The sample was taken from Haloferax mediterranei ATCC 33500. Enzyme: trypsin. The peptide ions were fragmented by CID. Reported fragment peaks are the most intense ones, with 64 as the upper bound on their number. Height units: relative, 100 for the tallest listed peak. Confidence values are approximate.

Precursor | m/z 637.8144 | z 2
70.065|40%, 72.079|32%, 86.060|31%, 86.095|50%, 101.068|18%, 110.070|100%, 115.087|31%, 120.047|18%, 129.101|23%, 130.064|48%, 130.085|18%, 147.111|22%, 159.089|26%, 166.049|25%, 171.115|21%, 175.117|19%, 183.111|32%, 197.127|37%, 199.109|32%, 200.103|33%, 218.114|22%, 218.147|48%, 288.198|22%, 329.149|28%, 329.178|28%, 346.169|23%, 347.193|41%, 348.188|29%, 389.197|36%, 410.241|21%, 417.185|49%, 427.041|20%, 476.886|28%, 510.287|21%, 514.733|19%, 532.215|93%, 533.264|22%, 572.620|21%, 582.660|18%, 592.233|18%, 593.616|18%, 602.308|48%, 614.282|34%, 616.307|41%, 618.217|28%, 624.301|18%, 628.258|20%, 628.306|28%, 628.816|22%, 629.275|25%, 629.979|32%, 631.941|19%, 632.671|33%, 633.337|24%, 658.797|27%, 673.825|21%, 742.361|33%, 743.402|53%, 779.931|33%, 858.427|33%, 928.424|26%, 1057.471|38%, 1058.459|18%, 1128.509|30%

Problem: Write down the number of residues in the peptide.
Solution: Peptide length = 11 residues.

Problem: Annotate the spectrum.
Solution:
* 147.11 = y1 +K
* 218.15 = y2 +A
* 347.19 = y3 +E
* 533.26 = y4 +W
* 743.40 = y6 +PL
* 858.43 = y7 +D
* 417.19 = b4
* 532.22 = b5 +D
* 629.28 = b6 +P
* 742.36 = b7 +L
* 928.42 = b8 +W
* 1057.47 = b9 +E
* 1128.51 = b10 +A
* 129.10 = y1-H2O
* 130.09 = y1-NH3
* 329.18 = y3-H2O
* 628.82 = precursor-H2O++
* 70.07 = P immonium
* 86.10 = L/I immonium
* 110.07 = H immonium
* 159.09 = W immonium

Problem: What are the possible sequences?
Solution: [-17.0265]-QPAHDPLWEAK - 0.99